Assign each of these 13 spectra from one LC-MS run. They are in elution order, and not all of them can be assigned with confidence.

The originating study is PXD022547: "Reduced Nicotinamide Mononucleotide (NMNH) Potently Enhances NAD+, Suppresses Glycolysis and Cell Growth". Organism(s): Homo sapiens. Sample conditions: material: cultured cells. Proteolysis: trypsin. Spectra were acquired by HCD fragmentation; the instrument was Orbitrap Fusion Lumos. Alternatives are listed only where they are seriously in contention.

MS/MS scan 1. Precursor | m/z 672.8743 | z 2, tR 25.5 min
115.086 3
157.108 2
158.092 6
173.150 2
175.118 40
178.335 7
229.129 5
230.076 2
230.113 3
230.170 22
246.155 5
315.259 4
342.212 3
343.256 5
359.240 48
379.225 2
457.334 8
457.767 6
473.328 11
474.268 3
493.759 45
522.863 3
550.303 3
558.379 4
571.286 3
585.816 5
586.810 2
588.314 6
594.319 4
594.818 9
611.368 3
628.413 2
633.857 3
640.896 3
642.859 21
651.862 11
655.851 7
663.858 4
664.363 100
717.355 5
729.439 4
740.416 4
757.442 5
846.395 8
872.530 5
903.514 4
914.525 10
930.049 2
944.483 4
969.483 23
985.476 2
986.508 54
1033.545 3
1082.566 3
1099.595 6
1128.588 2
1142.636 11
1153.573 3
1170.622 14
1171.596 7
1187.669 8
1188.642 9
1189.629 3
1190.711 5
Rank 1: (+229.16)-LREENDIAR (0.99)
Calculated mass: 1343.7360 Da; Error: -1.5 ppm; Bond coverage: 8 of 8; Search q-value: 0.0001; Protein match: Centrosomal protein of 55 kDa (CEP55, Q53EZ4)
Explained peaks: {"664.363": "p-NH3(2+)", "986.508": "b(6)", "359.240": "y(3)", "493.759": "b(6)(2+)", "175.118": "y(1)", "969.483": "b(6)-NH3", "230.170": "cleaved tag", "1170.622": "b(8)", "1142.636": "a(8)", "846.395": "y(7)", "1099.595": "b(7)", "158.092": "y(1)-NH3", "588.314": "y(5)", "585.816": "b(8)(2+)", "246.155": "y(2)", "229.129": "y(2)-NH3", "343.256": "b(1)", "757.442": "b(4)", "717.355": "y(6)", "740.416": "b(4)-NH3", "663.858": "p-H2O(2+)", "315.259": "a(1)", "342.212": "y(3)-NH3", "1082.566": "b(7)-NH3", "571.286": "y(5)-NH3", "611.368": "b(3)-NH3", "474.268": "y(4)", "550.303": "b(7)(2+)", "157.108": "y(1)-H2O", "985.476": "y(8)-NH3", "230.076": "int(ND)", "379.225": "b(4)(2+)"}

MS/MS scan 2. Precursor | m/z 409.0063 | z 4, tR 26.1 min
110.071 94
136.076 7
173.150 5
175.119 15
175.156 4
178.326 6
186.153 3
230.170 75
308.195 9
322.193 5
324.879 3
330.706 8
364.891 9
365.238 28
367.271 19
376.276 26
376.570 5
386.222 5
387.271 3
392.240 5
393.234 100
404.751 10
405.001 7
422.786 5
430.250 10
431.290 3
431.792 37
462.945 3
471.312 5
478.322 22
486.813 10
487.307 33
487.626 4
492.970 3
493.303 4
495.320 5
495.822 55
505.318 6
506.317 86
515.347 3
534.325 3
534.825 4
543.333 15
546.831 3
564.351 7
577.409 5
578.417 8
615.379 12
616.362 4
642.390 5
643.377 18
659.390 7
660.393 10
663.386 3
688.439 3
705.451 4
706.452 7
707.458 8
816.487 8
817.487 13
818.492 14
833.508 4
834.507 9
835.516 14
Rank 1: (+229.16)-YLHQEK(+229.16)K(+229.16) (0.99)
Calculated mass: 1631.9968 Da; Error: -0.4 ppm; Bond coverage: 6 of 6; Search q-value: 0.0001; Protein match: Lymphokine-activated killer T-cell-originated protein kinase (PBK, Q96KB5)
Explained peaks: {"393.234": "b(1)", "110.071": "Imm-H", "506.317": "b(2)", "230.170": "cleaved tag", "495.822": "y(4)(2+)", "431.792": "y(3)(2+)", "487.307": "y(4)-NH3(2+)", "365.238": "a(1)", "376.276": "y(1)", "478.322": "a(2)", "367.271": "y(2)(2+)", "643.377": "b(3)", "615.379": "a(3)", "404.751": "p-NH3(4+)", "486.813": "y(4)-H2O(2+)", "564.351": "y(5)(2+)", "405.001": "p-NH3(4+) M+1", "136.076": "Imm-Y", "422.786": "y(3)-H2O(2+)", "376.570": "y(5)(3+)", "322.193": "b(3)(2+)", "386.222": "b(4)(2+)"}

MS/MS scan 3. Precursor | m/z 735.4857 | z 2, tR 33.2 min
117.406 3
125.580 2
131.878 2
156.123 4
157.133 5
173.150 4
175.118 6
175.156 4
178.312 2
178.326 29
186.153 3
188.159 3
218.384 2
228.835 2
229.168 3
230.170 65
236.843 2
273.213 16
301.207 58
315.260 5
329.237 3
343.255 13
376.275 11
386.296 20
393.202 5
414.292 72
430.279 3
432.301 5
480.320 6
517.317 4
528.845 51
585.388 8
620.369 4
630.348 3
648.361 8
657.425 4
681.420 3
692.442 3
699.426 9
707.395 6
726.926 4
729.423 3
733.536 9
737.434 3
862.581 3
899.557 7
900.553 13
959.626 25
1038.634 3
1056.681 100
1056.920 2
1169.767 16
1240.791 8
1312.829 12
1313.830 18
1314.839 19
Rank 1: (+229.16)-ALPPEK(+229.16)K(+229.16) (0.95)
Calculated mass: 1468.9586 Da; Error: -1.2 ppm; Bond coverage: 6 of 6; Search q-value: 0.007
Explained peaks: {"1056.681": "y(5)", "414.292": "b(2)", "230.170": "cleaved tag", "301.207": "b(1)", "528.845": "y(5)(2+)", "959.626": "y(4)", "386.296": "a(2)", "273.213": "a(1)", "1169.767": "y(6)", "376.275": "y(1)", "733.536": "y(2)", "585.388": "y(6)(2+)", "480.320": "y(4)(2+)", "737.434": "b(5)", "862.581": "y(3)"}

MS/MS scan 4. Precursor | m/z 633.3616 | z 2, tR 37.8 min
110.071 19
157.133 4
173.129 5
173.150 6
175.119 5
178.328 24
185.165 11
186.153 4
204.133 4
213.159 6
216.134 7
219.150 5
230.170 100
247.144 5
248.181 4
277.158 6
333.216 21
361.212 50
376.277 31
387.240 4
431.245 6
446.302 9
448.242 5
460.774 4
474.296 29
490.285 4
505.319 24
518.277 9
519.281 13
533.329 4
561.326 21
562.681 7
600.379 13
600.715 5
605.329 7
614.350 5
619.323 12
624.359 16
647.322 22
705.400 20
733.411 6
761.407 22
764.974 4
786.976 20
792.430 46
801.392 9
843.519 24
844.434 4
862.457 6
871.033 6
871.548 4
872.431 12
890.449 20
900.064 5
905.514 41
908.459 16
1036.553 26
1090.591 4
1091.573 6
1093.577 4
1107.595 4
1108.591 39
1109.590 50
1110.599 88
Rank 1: (+229.16)-MLSAEEK(+229.16) (0.90)
Calculated mass: 1264.7103 Da; Error: -1.3 ppm; Bond coverage: 5 of 6; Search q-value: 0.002; Protein match: Hemoglobin fetal subunit beta (P02081)
Explained peaks: {"230.170": "cleaved tag", "361.212": "b(1)", "792.430": "y(5)", "905.514": "y(6)", "376.277": "y(1)", "474.296": "b(2)", "505.319": "y(2)", "761.407": "b(5)", "333.216": "a(1)", "561.326": "b(3)", "890.449": "b(6)", "705.400": "y(4)", "624.359": "p-H2O(2+)", "872.431": "b(6)-H2O", "446.302": "a(2)", "862.457": "a(6)", "733.411": "a(5)", "614.350": "b(4)-H2O", "533.329": "a(3)"}

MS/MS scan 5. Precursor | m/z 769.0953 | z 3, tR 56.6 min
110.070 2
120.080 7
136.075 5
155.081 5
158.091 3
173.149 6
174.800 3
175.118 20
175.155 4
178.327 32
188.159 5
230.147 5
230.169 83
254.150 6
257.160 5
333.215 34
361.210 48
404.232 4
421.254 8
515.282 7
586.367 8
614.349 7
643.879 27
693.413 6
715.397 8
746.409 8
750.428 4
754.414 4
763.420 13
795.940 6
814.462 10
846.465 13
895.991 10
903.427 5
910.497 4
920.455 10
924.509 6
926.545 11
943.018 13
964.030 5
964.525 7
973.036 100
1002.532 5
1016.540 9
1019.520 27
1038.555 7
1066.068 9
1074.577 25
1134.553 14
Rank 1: (+229.16)-MPGVTVK(+229.16)DVNQQEFVR (0.99)
Calculated mass: 2304.2666 Da; Error: -1.1 ppm; Bond coverage: 13 of 15; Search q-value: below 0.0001; Protein match: Small ribosomal subunit protein eS19 (RPS19, P39019)
Explained peaks: {"973.036": "y(15)(2+)", "230.169": "cleaved tag", "361.210": "b(1)", "333.215": "a(1)", "643.879": "b(8)(2+)", "1019.520": "y(8)", "175.118": "y(1)", "1134.553": "y(9)", "846.465": "y(12)(2+)", "763.420": "p-NH3(3+)", "943.018": "b(13)(2+)", "814.462": "b(6)", "920.455": "y(7)", "895.991": "y(13)(2+)", "1016.540": "b(14)(2+)", "1066.068": "b(15)(2+)", "421.254": "y(3)", "746.409": "y(10)(2+)", "715.397": "b(5)", "586.367": "b(7)(2+)", "614.349": "b(4)", "120.080": "Imm-F", "964.525": "y(15)-NH3(2+)", "515.282": "b(3)", "693.413": "b(9)(2+)", "924.509": "y(14)(2+)", "254.150": "int(PGV)", "795.940": "y(11)(2+)", "155.081": "int(PG)", "964.030": "y(15)-H2O(2+)", "903.427": "y(7)-NH3", "257.160": "y(2)-NH3", "750.428": "b(10)(2+)", "404.232": "y(3)-NH3", "158.091": "y(1)-NH3"}

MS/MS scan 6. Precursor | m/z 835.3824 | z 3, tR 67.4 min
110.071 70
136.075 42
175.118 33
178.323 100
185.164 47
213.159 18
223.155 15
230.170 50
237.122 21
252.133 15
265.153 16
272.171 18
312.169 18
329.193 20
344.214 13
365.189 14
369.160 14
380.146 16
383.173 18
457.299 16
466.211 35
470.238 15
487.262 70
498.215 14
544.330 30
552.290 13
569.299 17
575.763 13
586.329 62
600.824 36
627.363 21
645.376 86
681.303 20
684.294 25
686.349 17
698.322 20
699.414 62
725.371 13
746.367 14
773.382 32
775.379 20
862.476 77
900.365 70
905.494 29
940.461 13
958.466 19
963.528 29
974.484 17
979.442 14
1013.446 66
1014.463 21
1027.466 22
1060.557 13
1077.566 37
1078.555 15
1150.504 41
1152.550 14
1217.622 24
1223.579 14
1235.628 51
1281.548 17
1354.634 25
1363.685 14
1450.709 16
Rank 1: (+229.16)-NISTPYSC(+57.02)AMHLSEWYC(+57.02)R (0.99)
Calculated mass: 2503.1286 Da; Error: -1.3 ppm; Bond coverage: 13 of 17; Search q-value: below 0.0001; Protein match: Large ribosomal subunit protein mL39 (MRPL39, Q9NYK5)
Explained peaks: {"645.376": "b(4)", "110.071": "Imm-H", "900.365": "y(6)", "1013.446": "y(7)", "230.170": "cleaved tag", "136.075": "Imm-Y", "1150.504": "y(8)", "175.118": "y(1)", "544.330": "b(3)", "905.494": "b(6)", "1354.634": "b(10)", "684.294": "y(4)", "627.363": "b(4)-H2O", "1281.548": "y(9)", "457.299": "b(2)", "498.215": "y(3)", "1223.579": "b(9)", "1152.550": "b(8)", "344.214": "b(1)", "575.763": "y(8)(2+)"}

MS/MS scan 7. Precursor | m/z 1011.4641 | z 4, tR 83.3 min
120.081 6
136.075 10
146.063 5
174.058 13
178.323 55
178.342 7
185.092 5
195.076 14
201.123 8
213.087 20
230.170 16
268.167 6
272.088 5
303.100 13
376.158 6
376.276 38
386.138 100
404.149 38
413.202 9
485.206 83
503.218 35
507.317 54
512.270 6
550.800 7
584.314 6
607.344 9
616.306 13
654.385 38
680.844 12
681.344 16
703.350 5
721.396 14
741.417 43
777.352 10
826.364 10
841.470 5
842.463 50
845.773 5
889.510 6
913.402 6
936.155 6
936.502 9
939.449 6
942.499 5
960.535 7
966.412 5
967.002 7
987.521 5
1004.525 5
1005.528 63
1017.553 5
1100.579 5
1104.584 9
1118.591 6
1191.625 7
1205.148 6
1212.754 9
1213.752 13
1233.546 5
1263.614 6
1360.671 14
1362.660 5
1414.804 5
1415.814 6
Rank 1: (+42.01)-METVISSDSSPAVENEHPQETPESNNSVYTSFMK(+229.16) (0.90)
Calculated mass: 4041.8299 Da; Error: -0.6 ppm; Bond coverage: 12 of 33; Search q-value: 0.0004; Protein match: 5'-AMP-activated protein kinase subunit gamma-1 (PRKAG1, P54619)
Explained peaks: {"386.138": "b(3)-H2O", "485.206": "b(4)-H2O", "1005.528": "y(6)", "507.317": "y(2)", "842.463": "y(5)", "741.417": "y(4)", "404.149": "b(3)", "654.385": "y(3)", "376.276": "y(1)", "503.218": "b(4)", "230.170": "cleaved tag", "616.306": "b(5)", "303.100": "b(2)", "174.058": "b(1)", "136.075": "Imm-Y", "201.123": "int(TV)", "1191.625": "y(8)", "376.158": "a(3)", "268.167": "int(PAV)", "120.081": "Imm-F", "987.521": "y(6)-H2O", "146.063": "a(1)", "185.092": "int(SP)"}

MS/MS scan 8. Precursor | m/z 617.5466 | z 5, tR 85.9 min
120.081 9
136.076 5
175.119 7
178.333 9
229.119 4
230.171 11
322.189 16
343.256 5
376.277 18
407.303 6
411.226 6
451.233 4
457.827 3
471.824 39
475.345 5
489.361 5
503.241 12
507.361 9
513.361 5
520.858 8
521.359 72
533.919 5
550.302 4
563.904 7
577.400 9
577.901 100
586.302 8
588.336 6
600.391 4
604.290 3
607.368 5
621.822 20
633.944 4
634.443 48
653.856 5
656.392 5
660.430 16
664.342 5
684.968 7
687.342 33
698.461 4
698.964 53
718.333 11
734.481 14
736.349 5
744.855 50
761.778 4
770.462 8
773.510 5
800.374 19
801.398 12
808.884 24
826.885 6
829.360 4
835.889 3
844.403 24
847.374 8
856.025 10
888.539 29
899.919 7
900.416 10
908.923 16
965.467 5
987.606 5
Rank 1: (+229.16)-IIK(+229.16)EVLLEAQDMAVRDHNVEFR (0.99)
Calculated mass: 3082.7003 Da; Error: -1.2 ppm; Bond coverage: 18 of 21; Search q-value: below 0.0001; Protein match: Large ribosomal subunit protein uL22m (MRPL22, Q9NWU5)
Explained peaks: {"577.901": "b(6)(2+)", "521.359": "b(5)(2+)", "698.964": "b(8)(2+)", "744.855": "y(12)(2+)", "634.443": "b(7)(2+)", "471.824": "b(4)(2+)", "687.342": "y(11)(2+)", "844.403": "y(14)(2+)", "808.884": "y(13)(2+)", "621.822": "y(10)(2+)", "800.374": "y(13)-NH3(2+)", "908.923": "y(15)(2+)", "322.189": "y(2)", "734.481": "b(9)(2+)", "801.398": "y(6)", "230.171": "cleaved tag", "900.416": "y(15)-NH3(2+)", "856.025": "b(11)(2+)", "120.081": "Imm-F", "586.302": "y(9)(2+)", "899.919": "y(15)-H2O(2+)", "175.119": "y(1)", "407.303": "b(3)(2+)", "736.349": "y(12)-NH3(2+)", "343.256": "b(1)", "664.342": "y(5)", "965.467": "y(16)(2+)", "600.391": "int(IK(+229.16)E)", "761.778": "b(16)(3+)", "229.119": "int(EV)", "550.302": "y(4)", "451.233": "y(3)", "835.889": "y(14)-NH3(2+)"}

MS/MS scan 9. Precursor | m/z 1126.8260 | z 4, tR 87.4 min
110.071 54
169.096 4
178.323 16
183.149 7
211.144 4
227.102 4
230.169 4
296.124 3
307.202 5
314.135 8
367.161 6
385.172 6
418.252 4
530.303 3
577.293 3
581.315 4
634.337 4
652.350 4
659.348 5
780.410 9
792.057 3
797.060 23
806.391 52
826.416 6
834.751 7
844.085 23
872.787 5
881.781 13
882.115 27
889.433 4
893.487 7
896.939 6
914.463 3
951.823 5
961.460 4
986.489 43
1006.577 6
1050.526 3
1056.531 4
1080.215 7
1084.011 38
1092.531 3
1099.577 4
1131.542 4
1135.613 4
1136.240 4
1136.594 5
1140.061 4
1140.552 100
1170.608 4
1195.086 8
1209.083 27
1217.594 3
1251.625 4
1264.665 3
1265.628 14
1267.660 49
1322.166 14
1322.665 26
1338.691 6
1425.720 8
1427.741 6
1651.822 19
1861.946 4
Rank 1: (+229.16)-TSYAQLLEEC(+57.02)PRDETSGLHLLPLPESAPALPTEEQVQR (0.99)
Calculated mass: 4503.2794 Da; Error: -1.0 ppm; Bond coverage: 25 of 37; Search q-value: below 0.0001; Protein match: Epiplakin (EPPK1, P58107)
Explained peaks: {"1140.552": "b(18)(2+)", "110.071": "Imm-H", "806.391": "b(19)(3+)", "1267.660": "y(11)", "986.489": "y(8)", "1084.011": "b(17)(2+)", "882.115": "b(21)(3+) M+1", "1209.083": "b(19)(2+)", "1322.665": "b(21)(2+) M+1", "844.085": "b(20)(3+)", "1651.822": "y(15)", "1322.166": "b(21)(2+)", "1265.628": "b(20)(2+)", "881.781": "b(21)(3+)", "780.410": "b(5)", "1425.720": "y(13)", "314.135": "int(PES)", "183.149": "int(LP-CO)", "893.487": "b(6)", "1338.691": "y(12)", "896.939": "b(13)(2+)", "385.172": "int(PESA)", "826.416": "y(15)(2+)", "1006.577": "b(7)", "951.823": "b(23)(3+)", "659.348": "y(5)", "227.102": "int(PE)", "1099.577": "y(9)", "634.337": "y(11)(2+)", "211.144": "int(LP)", "581.315": "b(3)", "1861.946": "y(17)", "652.350": "b(4)", "169.096": "int(AP)", "1131.542": "b(18)-H2O(2+)", "1135.613": "b(8)", "1170.608": "y(10)", "889.433": "y(7)", "418.252": "b(2)", "961.460": "b(14)(2+)", "230.169": "cleaved tag", "296.124": "int(PES-H2O)", "530.303": "y(4)", "577.293": "y(10)-NH3(2+)", "1264.665": "b(9)"}

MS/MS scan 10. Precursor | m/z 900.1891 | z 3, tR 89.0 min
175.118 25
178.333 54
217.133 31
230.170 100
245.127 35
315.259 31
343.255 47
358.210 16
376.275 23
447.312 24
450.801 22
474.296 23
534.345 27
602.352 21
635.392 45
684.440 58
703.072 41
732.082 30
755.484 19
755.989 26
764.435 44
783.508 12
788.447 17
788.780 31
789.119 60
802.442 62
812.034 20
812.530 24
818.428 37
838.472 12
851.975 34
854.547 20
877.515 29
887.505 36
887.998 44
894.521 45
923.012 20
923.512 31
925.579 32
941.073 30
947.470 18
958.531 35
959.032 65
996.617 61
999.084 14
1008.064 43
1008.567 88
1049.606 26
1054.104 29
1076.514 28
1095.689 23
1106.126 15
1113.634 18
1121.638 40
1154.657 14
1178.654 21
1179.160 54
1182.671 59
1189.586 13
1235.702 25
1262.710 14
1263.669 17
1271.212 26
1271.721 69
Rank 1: (+229.16)-IMQTDEEIGK(+229.16)VAAAVPVIISR (0.99)
Calculated mass: 2697.5505 Da; Error: -1.9 ppm; Bond coverage: 15 of 20; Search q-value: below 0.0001; Protein match: Dr1-associated corepressor (DRAP1, Q14919)
Explained peaks: {"230.170": "cleaved tag", "1008.567": "b(15)(2+) M+1", "959.032": "b(14)(2+) M+1", "802.442": "b(10)(2+)", "996.617": "y(10)", "684.440": "y(6)", "1179.160": "y(20)(2+) M+1", "343.255": "b(1)", "894.521": "p-NH3(3+)", "1008.064": "b(15)(2+)", "818.428": "b(5)", "958.531": "b(14)(2+)", "245.127": "y(2)-NH3", "851.975": "b(11)(2+)", "925.579": "y(9)", "923.512": "b(13)(2+) M+1", "315.259": "a(1)", "941.073": "y(16)(2+)", "1076.514": "b(7)", "755.989": "y(13)(2+) M+1", "175.118": "y(1)", "812.530": "y(14)(2+) M+1", "1095.689": "y(11)", "474.296": "b(2)", "1178.654": "y(20)(2+)", "602.352": "b(3)", "854.547": "y(8)", "812.034": "y(14)(2+)", "923.012": "b(13)(2+)", "755.484": "y(13)(2+)", "947.470": "b(6)", "358.210": "y(3)-NH3", "1106.126": "b(17)(2+)", "1189.586": "b(8)", "783.508": "y(7)"}
Probable co-eluting peptide: (+229.16)-K(+229.16)VVDNTTAK(+229.16)EFADSLGIPFLETSAK(+229.16) (4+), giving y(1) 376.275, y(2) 447.312, y(3) 534.345, y(4) 635.392, y(5) 764.435, y(6) 877.515, y(8) 1121.638

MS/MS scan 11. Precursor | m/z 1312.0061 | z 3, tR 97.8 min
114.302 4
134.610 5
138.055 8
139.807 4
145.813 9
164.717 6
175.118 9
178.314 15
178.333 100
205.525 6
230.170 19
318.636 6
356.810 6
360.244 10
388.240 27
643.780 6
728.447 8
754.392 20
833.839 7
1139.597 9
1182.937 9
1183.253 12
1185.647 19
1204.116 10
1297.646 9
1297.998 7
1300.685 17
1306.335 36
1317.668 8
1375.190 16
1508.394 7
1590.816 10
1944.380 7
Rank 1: (+229.16)-GTPGPDSSGSLGSGEFTGVK(+229.16)ELDDISQEIAQLQR (0.60)
Explained peaks: {"1306.335": "p-NH3(3+)", "388.240": "b(2)", "754.392": "b(6)", "1185.647": "y(10)", "230.170": "cleaved tag", "1300.685": "y(11)", "1375.190": "b(24)(2+)", "360.244": "a(2)", "1590.816": "y(28)(2+)", "175.118": "y(1)", "1182.937": "y(32)(3+)", "1317.668": "b(23)(2+)", "728.447": "y(6)"}

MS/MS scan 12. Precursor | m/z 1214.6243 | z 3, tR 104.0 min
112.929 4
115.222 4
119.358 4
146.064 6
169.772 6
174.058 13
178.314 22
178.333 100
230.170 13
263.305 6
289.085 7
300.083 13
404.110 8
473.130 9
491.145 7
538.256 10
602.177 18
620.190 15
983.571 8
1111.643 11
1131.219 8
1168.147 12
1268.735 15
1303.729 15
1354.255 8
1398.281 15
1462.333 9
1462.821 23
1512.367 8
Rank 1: (+42.01)-MDDSEVESTASILASVK(+229.16)EQEAQFEK(+229.16)LTR (0.90)
Calculated mass: 3640.8548 Da; Error: -1.0 ppm; Bond coverage: 9 of 27; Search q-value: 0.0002; Protein match: Catenin delta-1 (CTNND1, O60716)
Explained peaks: {"602.177": "b(5)-H2O", "620.190": "b(5)", "1303.729": "y(19)(2+)", "174.058": "b(1)", "230.170": "cleaved tag", "1111.643": "y(15)(2+)", "1462.333": "y(22)(2+)", "473.130": "b(4)-H2O", "404.110": "b(3)", "1354.255": "y(20)(2+)", "289.085": "b(2)", "491.145": "b(4)", "146.064": "a(1)"}

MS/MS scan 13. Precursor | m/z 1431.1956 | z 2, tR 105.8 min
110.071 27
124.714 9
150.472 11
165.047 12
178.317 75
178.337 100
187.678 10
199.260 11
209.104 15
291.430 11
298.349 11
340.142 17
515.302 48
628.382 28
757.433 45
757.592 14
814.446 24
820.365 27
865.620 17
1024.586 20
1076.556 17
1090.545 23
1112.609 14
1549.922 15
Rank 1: (+229.16)-GVEIEGPLSTETNWDIAHMISGFE (0.90)
Calculated mass: 2860.3792 Da; Error: -0.9 ppm; Bond coverage: 6 of 23; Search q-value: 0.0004; Protein match: Proteasome subunit beta type-4 (PSMB4, P28070)
Explained peaks: {"515.302": "b(3)", "757.433": "b(5)", "628.382": "b(4)", "110.071": "Imm-H", "820.365": "y(7)", "814.446": "b(6)", "1024.586": "b(8)", "340.142": "int(AHM)"}